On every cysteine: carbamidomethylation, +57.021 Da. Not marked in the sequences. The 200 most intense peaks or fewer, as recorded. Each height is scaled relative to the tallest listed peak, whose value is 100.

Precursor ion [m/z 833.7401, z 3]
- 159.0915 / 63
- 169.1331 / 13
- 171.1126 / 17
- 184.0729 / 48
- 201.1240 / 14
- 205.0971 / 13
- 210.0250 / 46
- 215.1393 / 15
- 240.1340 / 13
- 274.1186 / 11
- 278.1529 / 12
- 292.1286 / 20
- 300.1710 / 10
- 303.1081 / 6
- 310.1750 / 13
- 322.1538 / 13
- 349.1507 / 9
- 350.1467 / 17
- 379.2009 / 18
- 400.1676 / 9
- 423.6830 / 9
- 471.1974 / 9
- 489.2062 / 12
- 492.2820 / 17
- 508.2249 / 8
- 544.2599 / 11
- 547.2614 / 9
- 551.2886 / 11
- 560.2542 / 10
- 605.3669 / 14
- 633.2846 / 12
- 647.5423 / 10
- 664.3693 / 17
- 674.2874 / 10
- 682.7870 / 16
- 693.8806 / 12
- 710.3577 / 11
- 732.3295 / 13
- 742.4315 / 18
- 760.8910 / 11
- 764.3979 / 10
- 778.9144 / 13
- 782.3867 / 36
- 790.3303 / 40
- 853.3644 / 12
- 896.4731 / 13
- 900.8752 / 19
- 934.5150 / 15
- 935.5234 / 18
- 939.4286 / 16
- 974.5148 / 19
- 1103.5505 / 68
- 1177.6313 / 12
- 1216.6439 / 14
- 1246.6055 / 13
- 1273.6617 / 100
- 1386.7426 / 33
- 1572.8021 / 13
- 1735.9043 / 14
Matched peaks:
278.1529  y2
379.2009  y3
492.2820  y4
605.3669  y5
742.4315  y6
974.5148  y8
1103.5505  y9
1216.6439  y10
1273.6617  y11
1386.7426  y12
693.8806  y12 2+
1572.8021  y13
1735.9043  y14
292.1286  b3
349.1507  b4
274.1186  b3-H2O
489.2062  b6-H2O
560.2542  b7-H2O
171.1126  internal LG
205.0971  internal GF
215.1393  internal LT
300.1710  internal WL
322.1538  internal YW-CO
350.1467  internal YW
159.0915  imm(W)
Sequence: SGFGSAAGEYWLGLETMHLLTMK (99%)
Modified residues: none
Monoisotopic mass: 2498.1974 Da
Share of listed intensity explained: 51%
Bonds covered: 14 of 22
Observed mass: 2498.198 Da

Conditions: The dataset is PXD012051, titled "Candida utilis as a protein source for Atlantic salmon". The analysed material came from Salmo salar. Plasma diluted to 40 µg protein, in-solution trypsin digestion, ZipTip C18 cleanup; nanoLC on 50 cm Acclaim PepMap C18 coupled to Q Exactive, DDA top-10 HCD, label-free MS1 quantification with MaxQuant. Sample conditions: material: blood plasma. The protease used was trypsin. Measurements were performed with Q Exactive as the instrument.